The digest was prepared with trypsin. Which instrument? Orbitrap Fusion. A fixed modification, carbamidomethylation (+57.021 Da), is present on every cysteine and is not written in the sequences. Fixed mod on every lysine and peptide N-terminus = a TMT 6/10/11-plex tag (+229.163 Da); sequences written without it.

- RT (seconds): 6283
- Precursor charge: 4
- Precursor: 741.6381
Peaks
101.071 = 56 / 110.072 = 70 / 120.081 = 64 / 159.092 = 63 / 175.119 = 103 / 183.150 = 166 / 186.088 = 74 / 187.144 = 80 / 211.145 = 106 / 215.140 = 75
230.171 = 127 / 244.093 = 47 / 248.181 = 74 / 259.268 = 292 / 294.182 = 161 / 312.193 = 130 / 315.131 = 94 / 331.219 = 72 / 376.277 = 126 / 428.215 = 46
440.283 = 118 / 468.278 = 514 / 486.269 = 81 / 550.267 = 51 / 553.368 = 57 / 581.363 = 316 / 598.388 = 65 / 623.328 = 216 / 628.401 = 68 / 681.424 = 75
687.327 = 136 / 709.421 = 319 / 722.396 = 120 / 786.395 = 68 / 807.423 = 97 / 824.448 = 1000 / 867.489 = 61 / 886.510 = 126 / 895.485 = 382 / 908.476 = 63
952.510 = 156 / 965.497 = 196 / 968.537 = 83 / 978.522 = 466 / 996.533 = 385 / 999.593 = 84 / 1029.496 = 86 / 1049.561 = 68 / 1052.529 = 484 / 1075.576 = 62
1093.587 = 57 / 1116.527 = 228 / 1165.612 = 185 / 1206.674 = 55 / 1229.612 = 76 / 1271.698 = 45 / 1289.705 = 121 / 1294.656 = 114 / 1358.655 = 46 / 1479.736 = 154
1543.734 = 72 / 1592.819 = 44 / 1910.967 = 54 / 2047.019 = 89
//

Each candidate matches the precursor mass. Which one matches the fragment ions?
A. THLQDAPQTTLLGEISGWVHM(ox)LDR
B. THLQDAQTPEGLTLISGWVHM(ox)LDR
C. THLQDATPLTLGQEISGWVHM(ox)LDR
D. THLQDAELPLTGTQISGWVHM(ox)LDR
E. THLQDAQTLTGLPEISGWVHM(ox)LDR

Which one? C, THLQDATPLTLGQEISGWVHM(ox)LDR. b and y ions that find a matching peak: 15 for A, 15 for B, 18 for C, 14 for D and 15 for E.

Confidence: very high
Fragment annotation:
175.12 y1
550.27 y4
687.33 y5
786.40 y6
1029.50 y8
1116.53 y9
1229.61 y10
1358.66 y11
1543.73 y13
331.22 b1
468.28 b2
581.36 b3
709.42 b4
824.45 b5
895.49 b6
996.53 b7
1093.59 b8
1206.67 b9
486.27 y4-CH4SO
623.33 y5-CH4SO
722.40 y6-CH4SO
908.48 y7-CH4SO
965.50 y8-CH4SO
1052.53 y9-CH4SO
1165.61 y10-CH4SO
1294.66 y11-CH4SO
1479.74 y13-CH4SO
1592.82 y14-CH4SO
807.42 b5-NH3
978.52 b7-H2O
1075.58 b8-H2O
1289.71 b10-H2O
440.28 a2
553.37 a3
681.42 a4
867.49 a6
968.54 a7
183.15 int. PL-CO
186.09 int. GQ
187.14 int. LT-CO
211.15 int. PL
215.14 int. LT
244.09 int. QD
294.18 int. TPL-H2O
312.19 int. TPL
315.13 int. QDA
428.22 int. LQDA
101.07 Imm-Q
110.07 Imm-H
159.09 Imm-W
230.17 tag ion